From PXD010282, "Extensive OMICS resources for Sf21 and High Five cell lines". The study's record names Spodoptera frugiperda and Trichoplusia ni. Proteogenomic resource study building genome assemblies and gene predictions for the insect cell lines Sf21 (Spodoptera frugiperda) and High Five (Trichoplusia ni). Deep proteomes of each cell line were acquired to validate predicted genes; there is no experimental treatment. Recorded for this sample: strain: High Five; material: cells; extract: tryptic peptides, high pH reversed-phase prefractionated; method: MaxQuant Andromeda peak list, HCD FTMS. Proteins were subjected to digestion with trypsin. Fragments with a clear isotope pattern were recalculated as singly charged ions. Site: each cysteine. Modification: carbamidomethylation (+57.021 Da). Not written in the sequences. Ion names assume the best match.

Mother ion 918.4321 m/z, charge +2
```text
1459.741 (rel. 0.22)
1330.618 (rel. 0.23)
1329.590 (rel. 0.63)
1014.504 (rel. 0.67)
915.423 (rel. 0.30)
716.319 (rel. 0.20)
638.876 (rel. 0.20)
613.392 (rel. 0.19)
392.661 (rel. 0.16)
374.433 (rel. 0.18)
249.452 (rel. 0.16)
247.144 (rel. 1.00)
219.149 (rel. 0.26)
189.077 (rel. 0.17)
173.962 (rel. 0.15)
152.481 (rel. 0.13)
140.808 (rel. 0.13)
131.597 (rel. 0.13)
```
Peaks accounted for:
y6 716.319
y8 915.423
y9 1014.504
y12 1329.590
b2 247.144
a2 219.149
Possible sequences:
- VFIM[+15.9949]GEEVAQYDGAYK (0.90)
Modifications: oxidation on M4; Formula: C83H122N18O27S; Theoretical neutral mass: 1834.8448 Da; Bonds covered: 5 of 15; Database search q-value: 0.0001; Protein match: Pyruvate dehydrogenase E1 component subunit beta (LOC113496524, A0A7E5VTA1); Protein's organism: Trichoplusia ni; Precursor neutral mass: 1834.850 Da; Residues whose order the peaks leave open: V1-F2, I3-M4, G5-E7, A9-Q10, Y11-K16